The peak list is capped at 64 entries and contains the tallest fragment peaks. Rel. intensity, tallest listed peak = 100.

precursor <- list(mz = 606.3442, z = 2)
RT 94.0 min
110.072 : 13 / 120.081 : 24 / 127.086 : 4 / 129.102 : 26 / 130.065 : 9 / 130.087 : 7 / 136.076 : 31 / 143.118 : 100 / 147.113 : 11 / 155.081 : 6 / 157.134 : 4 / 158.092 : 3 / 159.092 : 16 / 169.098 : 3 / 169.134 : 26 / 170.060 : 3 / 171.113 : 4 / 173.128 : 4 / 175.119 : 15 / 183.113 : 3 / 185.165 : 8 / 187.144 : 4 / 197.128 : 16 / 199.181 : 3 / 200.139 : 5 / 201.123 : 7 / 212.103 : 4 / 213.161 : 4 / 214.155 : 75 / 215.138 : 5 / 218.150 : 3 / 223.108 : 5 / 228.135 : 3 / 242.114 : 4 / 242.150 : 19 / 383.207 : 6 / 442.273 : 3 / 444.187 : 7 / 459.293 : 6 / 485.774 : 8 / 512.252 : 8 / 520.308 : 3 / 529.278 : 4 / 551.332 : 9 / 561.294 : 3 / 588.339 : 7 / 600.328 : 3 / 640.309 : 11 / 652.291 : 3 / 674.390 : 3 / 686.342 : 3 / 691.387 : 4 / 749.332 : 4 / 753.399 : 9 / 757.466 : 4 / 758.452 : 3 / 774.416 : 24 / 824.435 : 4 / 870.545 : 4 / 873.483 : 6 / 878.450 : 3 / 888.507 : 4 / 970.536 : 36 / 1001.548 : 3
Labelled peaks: y1 +K 147.113, y2 +A 218.150, y4 +QL 459.293, y5 +E 588.339, y6 +W 774.416, y7 +V 873.483, y8 +P 970.536, y8++ 485.774, b1 +(cam)-L 171.113, b2 +A 242.150, b6 753.399, y1-H2O 129.102, y1-NH3 130.087, y2-H2O 200.139, y2-NH3 201.123, a1 143.118, a2 214.155, int AP 169.098, int PV-CO 169.134, int PV 197.128, int PVW 383.207, int WEQ 444.187, int PVWE 512.252, int PVWEQ 640.309, imm W 159.092
Proposed sequence: (cam)-LAPVWEQLAK (probable, 85%); something else (unlikely, 15%)
Mods: carbamidomethylation on the N-terminus
Precursor error: +2.3 ppm
Matched intensity: 66%
Bond coverage: 8 of 9
Protein: small monomeric GTPase (GEV33_004300, A0A8J6HPP0)
Location: 589-598
Order not shown by the fragments: Q7-L8

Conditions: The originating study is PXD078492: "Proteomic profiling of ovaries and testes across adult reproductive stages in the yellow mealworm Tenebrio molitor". The material is from Tenebrio molitor. Recorded for this sample: material: ovary; time: 1 days post-eclosion. The peptides come from proteins digested with trypsin. Instrument: Q Exactive HF (fragmentation by HCD).